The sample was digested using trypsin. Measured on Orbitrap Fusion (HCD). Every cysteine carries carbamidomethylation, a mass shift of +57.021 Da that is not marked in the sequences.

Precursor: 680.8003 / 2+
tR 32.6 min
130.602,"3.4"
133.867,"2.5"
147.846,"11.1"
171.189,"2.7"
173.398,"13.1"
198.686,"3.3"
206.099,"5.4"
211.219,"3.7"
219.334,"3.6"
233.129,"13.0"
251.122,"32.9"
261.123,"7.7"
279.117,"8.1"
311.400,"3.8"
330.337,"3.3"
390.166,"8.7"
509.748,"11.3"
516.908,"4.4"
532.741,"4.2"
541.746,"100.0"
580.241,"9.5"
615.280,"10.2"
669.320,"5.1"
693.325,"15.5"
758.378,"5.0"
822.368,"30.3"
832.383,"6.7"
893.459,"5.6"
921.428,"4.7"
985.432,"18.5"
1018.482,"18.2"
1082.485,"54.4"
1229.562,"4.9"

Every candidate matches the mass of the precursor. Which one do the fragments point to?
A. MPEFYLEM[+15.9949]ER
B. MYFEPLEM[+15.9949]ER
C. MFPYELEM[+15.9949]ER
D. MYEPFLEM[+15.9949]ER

C

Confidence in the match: confident, 99%
Fragment matches: 233.129 internal PY-CO; 251.122 a2; 261.123 internal PY; 279.117 b2; 390.166 internal PYE; 509.748 y8-CH4SO^2; 532.741 y8-H2O^2; 541.746 y8^2; 580.241 y4; 615.280 y9^2; 693.325 y5; 822.368 y6; 921.428 y7-CH4SO; 985.432 y7; 1018.482 y8-CH4SO; 1082.485 y8; 1229.562 y9